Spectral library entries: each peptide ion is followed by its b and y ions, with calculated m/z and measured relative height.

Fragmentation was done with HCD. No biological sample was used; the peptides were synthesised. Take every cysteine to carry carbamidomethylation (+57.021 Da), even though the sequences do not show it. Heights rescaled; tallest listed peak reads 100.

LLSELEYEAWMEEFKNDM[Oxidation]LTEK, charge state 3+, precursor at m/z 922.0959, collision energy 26
147.113 ... 3 y1, 227.175 ... 47 b2
276.155 ... 3 y2, 314.207 ... 10 b3
377.203 ... 6 y3, 443.250 ... 15 b4
490.287 ... 3 y4, 556.334 ... 4 b5
635.803 ... 2 y10++, 637.323 ... 5 y5
685.377 ... 3 b6, 700.324 ... 3 y11++
752.349 ... 3 y6, 765.844 ... 7 y12++
848.440 ... 2 b7, 858.884 ... 14 y13++
866.392 ... 9 y7, 894.403 ... 23 y14++
958.924 ... 23 y15++, 977.483 ... 2 b8
994.487 ... 7 y8, 1040.456 ... 50 y16++
1104.977 ... 57 y17++, 1141.556 ... 5 y9
1161.519 ... 39 y18++, 1194.542 ... 3 b19++
1226.040 ... 15 y19++, 1269.556 ... 100 y20++
1326.098 ... 10 y21++, 1399.641 ... 4 y11
1530.682 ... 6 y12, 1716.761 ... 2 y13

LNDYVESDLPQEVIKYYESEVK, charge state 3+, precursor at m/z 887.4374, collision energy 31
147.113 ... 23 y1, 228.134 ... 38 b2
246.181 ... 26 y2, 343.161 ... 100 b3
462.256 ... 13 y4, 506.225 ... 10 b4
591.298 ... 16 y5, 754.362 ... 12 y6
806.417 ... 95 y13++, 862.959 ... 32 y14++
917.425 ... 20 y7, 920.472 ... 12 y15++
963.988 ... 50 y16++, 1028.510 ... 88 y17++
1045.520 ... 22 y8, 1078.044 ... 43 y18++
1158.604 ... 19 y9, 1159.576 ... 25 y19++
1217.089 ... 10 y20++, 1257.672 ... 17 y10
1386.715 ... 10 y11, 1611.826 ... 32 y13

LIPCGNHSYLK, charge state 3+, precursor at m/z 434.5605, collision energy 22
147.113 ... 2 y1, 227.175 ... 9 b2
260.197 ... 1 y2, 489.727 ... 4 y8++
510.292 ... 1 y4, 538.253 ... 100 y9++
578.284 ... 1 b10++, 594.795 ... 2 y10++
818.416 ... 3 y7, 978.446 ... 2 y8

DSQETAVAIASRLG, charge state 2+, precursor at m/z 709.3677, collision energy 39
189.123 ... 6 y2, 203.066 ... 13 b2
331.125 ... 11 b3, 345.224 ... 9 y3
432.257 ... 20 y4, 460.167 ... 12 b4
503.294 ... 60 y5, 561.215 ... 3 b5
616.378 ... 42 y6, 632.252 ... 4 b6
687.415 ... 100 y7, 731.321 ... 2 b7
786.483 ... 59 y8, 857.520 ... 53 y9
958.568 ... 49 y10, 1087.611 ... 29 y11
1215.669 ... 2 y12

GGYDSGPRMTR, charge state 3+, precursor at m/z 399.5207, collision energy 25
115.050 ... 7 b2, 175.119 ... 5 y1
276.167 ... 1 y2, 278.114 ... 1 b3
330.684 ... 1 y5++, 359.195 ... 6 y6++
393.140 ... 1 b4, 402.711 ... 51 y7++
460.224 ... 100 y8++, 541.756 ... 54 y9++
570.267 ... 5 y10++, 660.361 ... 1 y5

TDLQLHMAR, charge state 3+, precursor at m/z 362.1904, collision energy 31
175.119 ... 27 y1, 217.082 ... 17 b2
246.156 ... 19 y2, 257.631 ... 45 y4++
314.173 ... 10 y5++, 377.197 ... 63 y3
378.203 ... 14 y6++, 434.745 ... 8 y7++
492.258 ... 5 y8++, 514.255 ... 100 y4
627.340 ... 91 y5, 755.398 ... 36 y6

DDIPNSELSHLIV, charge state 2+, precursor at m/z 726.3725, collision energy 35
118.086 ... 11 y1, 231.061 ... 100 b2
231.170 ... 38 y2, 344.145 ... 21 b3
344.254 ... 3 y3, 441.198 ... 3 b4
481.313 ... 28 y4, 554.803 ... 50 y10++
568.345 ... 20 y5, 681.429 ... 9 y6
810.472 ... 6 y7, 897.504 ... 21 y8
1011.547 ... 20 y9, 1108.600 ... 85 y10
1221.575 ... 7 b11

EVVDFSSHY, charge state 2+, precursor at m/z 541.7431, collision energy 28
182.081 ... 2 y1, 229.118 ... 38 b2
319.140 ... 24 y2, 320.640 ... 2 y5++
328.187 ... 3 b3, 378.153 ... 1 y6++
406.172 ... 14 y3, 427.688 ... 8 y7++
443.214 ... 2 b4, 477.222 ... 1 y8++
493.204 ... 39 y4, 640.273 ... 56 y5
755.299 ... 100 y6, 854.368 ... 77 y7
953.436 ... 2 y8

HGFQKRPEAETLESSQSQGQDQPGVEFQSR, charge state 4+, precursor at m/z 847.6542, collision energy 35
175.119 ... 8 y1, 195.088 ... 10 b2
262.151 ... 9 y2, 342.156 ... 3 b3
383.198 ... 5 y6++, 390.210 ... 8 y3
460.235 ... 26 y8++, 470.215 ... 3 b4
508.592 ... 3 b13+++, 537.278 ... 23 y4
590.797 ... 3 b10++, 638.310 ... 2 b17+++
641.320 ... 15 b11++, 666.321 ... 35 y5
697.862 ... 20 b12++, 762.384 ... 27 b13++
765.389 ... 7 y6, 805.900 ... 19 b14++
822.410 ... 24 y7, 849.416 ... 15 b15++
913.445 ... 16 b16++, 919.463 ... 100 y8
956.961 ... 9 b17++, 1020.990 ... 5 b18++
1047.522 ... 11 y9, 1049.501 ... 8 b19++
1113.530 ... 4 b20++, 1162.549 ... 14 y10
1171.044 ... 4 b21++, 1180.586 ... 5 b10
1235.073 ... 6 b22++, 1347.629 ... 9 y12
1523.727 ... 3 y27++, 1523.760 ... 3 b13

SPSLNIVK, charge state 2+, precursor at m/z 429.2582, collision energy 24
147.113 ... 20 y1, 185.092 ... 31 b2
246.181 ... 6 y2, 385.742 ... 100 y7++
473.308 ... 8 y4, 586.392 ... 9 y5
612.335 ... 7 b6, 673.424 ... 71 y6
770.477 ... 9 y7

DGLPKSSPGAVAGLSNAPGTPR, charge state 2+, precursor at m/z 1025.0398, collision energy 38
175.119 ... 71 y1, 272.172 ... 18 y2
527.294 ... 50 y5, 598.320 ... 36 b6
598.331 ... 36 y6, 685.352 ... 19 b7
712.374 ... 14 y7, 799.406 ... 16 y8
882.474 ... 31 y19++, 912.490 ... 15 y9
969.511 ... 54 y10, 1040.548 ... 66 y11
1139.617 ... 30 y12, 1210.654 ... 23 y13
1267.675 ... 14 y14, 1364.728 ... 100 y15
1451.749 ... 28 b16, 1451.760 ... 28 y16
1538.792 ... 28 y17

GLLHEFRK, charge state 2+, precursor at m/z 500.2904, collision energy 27
147.113 ... 8 y1, 171.113 ... 18 b2
284.197 ... 7 b3, 303.214 ... 3 y2
358.696 ... 100 y5++, 415.238 ... 88 y6++
421.256 ... 16 b4, 427.238 ... 17 b7++
450.282 ... 24 y3, 471.780 ... 10 y7++
550.298 ... 12 b5, 579.325 ... 47 y4
697.367 ... 2 b6, 716.384 ... 60 y5
829.468 ... 17 y6